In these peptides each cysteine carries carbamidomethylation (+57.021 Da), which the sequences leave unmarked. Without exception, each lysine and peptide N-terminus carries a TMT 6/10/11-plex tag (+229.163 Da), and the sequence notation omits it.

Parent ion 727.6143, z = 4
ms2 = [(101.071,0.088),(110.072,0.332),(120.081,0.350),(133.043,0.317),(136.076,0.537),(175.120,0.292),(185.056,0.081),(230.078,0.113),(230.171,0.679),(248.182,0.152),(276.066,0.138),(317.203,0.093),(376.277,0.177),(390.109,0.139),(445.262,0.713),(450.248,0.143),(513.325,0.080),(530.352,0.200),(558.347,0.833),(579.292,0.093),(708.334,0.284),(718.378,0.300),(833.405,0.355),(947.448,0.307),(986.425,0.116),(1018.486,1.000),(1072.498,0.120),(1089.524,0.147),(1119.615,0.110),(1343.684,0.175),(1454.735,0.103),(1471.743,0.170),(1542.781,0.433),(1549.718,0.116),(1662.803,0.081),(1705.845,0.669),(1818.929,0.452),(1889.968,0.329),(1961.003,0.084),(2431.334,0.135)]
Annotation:
- y1 +R, 175.120
- y3 +FQ, 450.248
- y4 +E, 579.292
- y5 +E, 708.334
- y7 +YD, 986.425
- y8 +K, 1343.684
- y9 +Q, 1471.743
- y10 +A, 1542.781
- y11 +Y, 1705.845
- y12 +L, 1818.929
- y13 +A, 1889.968
- y14 +A, 1961.003
- b1 +S, 317.203
- b2 +Q, 445.262
- b3 +I, 558.347
- b4 +C, 718.378
- b5 +D, 833.405
- b6 +N, 947.448
- b7 +A, 1018.486
- b8 +A, 1089.524
- b8-17, 1072.498
- a3, 530.352
- int. DN, 230.078
- int. CD, 276.066
- int. CDN, 390.109
- imm(Q), 101.071
- imm(F), 120.081
- imm(C(cam)), 133.043
- imm(Y), 136.076
- cleaved tag, 230.171
Rank 1: SQICDNAALYAQKYDEEFQR
Confidence in the match: confident, 99%
Formula: C121[13C]8H197N31[15N]2O41S | Calculated mass: 2906.4275 Da | Cleavages seen: 17 of 19 | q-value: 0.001 | Source protein: Exportin-2 (CSE1L, P55060) | Protein positions: 269-288 | Protein's organism: Homo sapiens | Measured neutral mass: 2906.428 Da

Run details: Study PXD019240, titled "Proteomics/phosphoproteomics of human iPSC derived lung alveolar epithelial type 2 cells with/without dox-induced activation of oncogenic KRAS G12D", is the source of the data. The biological material was derived from Homo sapiens. The sample: strain: iPSC line with NKX2-1 GFP and SFTPC tdTomato reporters; material: iPSC-derived alveolar epithelial type 2 cells; genotype: doxycycline-inducible KRAS G12D in AAVS1; extract: whole proteome; tmt mix: doxycycline vs vehicle. Enzymatic digestion was performed using trypsin. Run on Q Exactive HF-X. Fragments with a clear isotope pattern were recalculated as singly charged ions.